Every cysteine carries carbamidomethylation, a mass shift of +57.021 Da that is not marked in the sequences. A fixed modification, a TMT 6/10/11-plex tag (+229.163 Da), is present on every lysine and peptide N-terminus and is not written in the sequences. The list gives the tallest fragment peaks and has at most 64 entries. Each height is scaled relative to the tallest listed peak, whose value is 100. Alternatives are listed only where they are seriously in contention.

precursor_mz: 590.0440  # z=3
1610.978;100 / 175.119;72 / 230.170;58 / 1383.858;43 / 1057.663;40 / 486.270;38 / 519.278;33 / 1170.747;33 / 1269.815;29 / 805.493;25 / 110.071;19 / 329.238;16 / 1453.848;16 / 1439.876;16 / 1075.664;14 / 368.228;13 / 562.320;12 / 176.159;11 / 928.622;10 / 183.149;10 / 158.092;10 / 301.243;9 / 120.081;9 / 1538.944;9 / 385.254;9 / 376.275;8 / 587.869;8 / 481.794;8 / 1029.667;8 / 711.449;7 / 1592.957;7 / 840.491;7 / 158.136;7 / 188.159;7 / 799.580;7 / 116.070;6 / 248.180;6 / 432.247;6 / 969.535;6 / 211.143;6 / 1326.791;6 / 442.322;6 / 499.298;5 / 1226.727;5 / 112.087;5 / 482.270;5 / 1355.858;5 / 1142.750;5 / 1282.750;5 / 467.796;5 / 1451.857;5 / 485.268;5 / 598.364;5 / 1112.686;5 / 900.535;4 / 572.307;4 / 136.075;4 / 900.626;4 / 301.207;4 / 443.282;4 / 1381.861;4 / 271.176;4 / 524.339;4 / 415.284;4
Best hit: VLKEEIVNPLR 0.99
Elemental formula: C75[13C]8H144N18[15N]2O21 | Theoretical neutral mass: 1767.1024 Da | Intensity explained: 53% | Protein: ubiquitinyl hydrolase 1 (NEMVEDRAFT_v1g179827, A7RMM7) | Taxon: Nematostella vectensis | Order not shown by the fragments: P9-L10
Marked peaks:
1610.978;100 [n/a] / 175.119;72 [y1] / 230.170;58 [intact tag] / 1383.858;43 [b8] / 1057.663;40 [b5] / 486.270;38 [n/a] / 519.278;33 [n/a] / 1170.747;33 [b6] / 1269.815;29 [b7] / 805.493;25 [n/a] / 110.071;19 [n/a] / 329.238;16 [b1] / 1453.848;16 [n/a] / 1439.876;16 [y10] / 1075.664;14 [n/a] / 368.228;13 [y3-NH3] / 562.320;12 [n/a] / 176.159;11 [n/a] / 928.622;10 [b4] / 183.149;10 [int PL-CO] / 158.092;10 [y1-NH3] / 301.243;9 [a1] / 120.081;9 [n/a] / 1538.944;9 [n/a] / 385.254;9 [y3] / 376.275;8 [n/a] / 587.869;8 [n/a] / 481.794;8 [n/a] / 1029.667;8 [a5] / 711.449;7 [y6] / 1592.957;7 [n/a] / 840.491;7 [y7] / 158.136;7 [n/a] / 188.159;7 [n/a] / 799.580;7 [b3] / 116.070;6 [n/a] / 248.180;6 [n/a] / 432.247;6 [n/a] / 969.535;6 [y8] / 211.143;6 [int PL] / 1326.791;6 [y9] / 442.322;6 [b2] / 499.298;5 [y4] / 1226.727;5 [n/a] / 112.087;5 [Imm-R-NH3] / 482.270;5 [y4-NH3] / 1355.858;5 [a8] / 1142.750;5 [a6] / 1282.750;5 [n/a] / 467.796;5 [n/a] / 1451.857;5 [n/a] / 485.268;5 [y8++] / 598.364;5 [y5] / 1112.686;5 [n/a] / 900.535;4 [n/a] / 572.307;4 [n/a] / 136.075;4 [n/a] / 900.626;4 [a4] / 301.207;4 [n/a] / 443.282;4 [n/a] / 1381.861;4 [n/a] / 271.176;4 [y2-NH3] / 524.339;4 [n/a] / 415.284;4 [n/a]

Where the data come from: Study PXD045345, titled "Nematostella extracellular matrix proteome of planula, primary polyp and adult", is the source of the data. The sample was sourced from Nematostella vectensis. Sample details: material: decellularized mesoglea (extracellular matrix). Peptides were generated by digestion with trypsin. Analysis was carried out on Q Exactive.